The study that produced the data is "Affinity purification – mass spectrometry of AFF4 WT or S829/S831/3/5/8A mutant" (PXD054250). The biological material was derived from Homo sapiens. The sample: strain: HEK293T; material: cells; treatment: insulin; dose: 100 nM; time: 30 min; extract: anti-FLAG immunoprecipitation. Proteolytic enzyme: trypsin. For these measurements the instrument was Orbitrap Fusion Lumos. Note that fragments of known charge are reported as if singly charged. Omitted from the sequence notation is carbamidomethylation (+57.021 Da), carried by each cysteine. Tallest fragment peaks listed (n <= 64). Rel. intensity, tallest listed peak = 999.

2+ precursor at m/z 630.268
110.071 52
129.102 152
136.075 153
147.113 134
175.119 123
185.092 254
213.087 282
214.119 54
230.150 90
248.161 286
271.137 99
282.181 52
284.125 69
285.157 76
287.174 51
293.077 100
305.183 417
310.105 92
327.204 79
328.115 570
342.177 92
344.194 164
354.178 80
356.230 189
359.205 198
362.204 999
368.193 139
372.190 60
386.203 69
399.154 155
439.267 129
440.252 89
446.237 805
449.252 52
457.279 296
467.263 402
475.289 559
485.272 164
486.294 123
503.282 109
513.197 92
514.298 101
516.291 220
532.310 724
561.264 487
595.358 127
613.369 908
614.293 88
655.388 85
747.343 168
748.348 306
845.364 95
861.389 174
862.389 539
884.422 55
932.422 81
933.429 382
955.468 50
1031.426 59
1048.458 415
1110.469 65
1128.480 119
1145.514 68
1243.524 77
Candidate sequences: {"DPDANWDSPSR": "very strong"}
Formula: C52H74N16O21
Calculated monoisotopic mass: 1258.5214 Da
Bond coverage: 8 of 10
Taxon: Homo sapiens
Precursor neutral mass: 1258.521 Da
Stretches of unproven order: D1-P2, P9-S10
Peaks accounted for:
175.119	y1+
359.205	y3+
446.237	y4+
561.264	y5+
747.343	y6+
861.389	y7+
932.422	y8+
213.087	b2+
328.115	b3+
399.154	b4+
513.197	b5+
342.177	y3-NH3+
310.105	b3-H2O+
185.092	a2+
284.125	int(PDA)